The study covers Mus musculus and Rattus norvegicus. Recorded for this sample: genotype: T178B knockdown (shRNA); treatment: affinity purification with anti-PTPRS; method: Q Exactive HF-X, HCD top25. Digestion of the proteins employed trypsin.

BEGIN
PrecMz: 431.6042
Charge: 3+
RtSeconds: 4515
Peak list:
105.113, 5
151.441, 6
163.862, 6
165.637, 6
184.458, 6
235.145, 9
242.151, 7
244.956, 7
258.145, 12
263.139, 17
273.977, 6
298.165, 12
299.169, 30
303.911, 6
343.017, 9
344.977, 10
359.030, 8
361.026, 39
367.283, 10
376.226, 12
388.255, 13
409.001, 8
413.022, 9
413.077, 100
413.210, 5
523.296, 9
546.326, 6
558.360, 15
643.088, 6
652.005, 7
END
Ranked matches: {"YVLFVLAVLQK": 0.99}
Modified residues: none
Formula: C65H105N13O14
Precursor mass error: +0.3 ppm
Cleavages seen: 5 of 10
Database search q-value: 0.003
Measured neutral mass: 1291.791 Da
Residues whose order the peaks leave open: Y1-V2, V5-L6, A7-V8, L9-K11
Matched peaks: 235.145: a2 | 258.145: y2-NH3 | 263.139: b2 | 376.226: b3 | 388.255: y3 | 523.296: b4 | 558.360: y5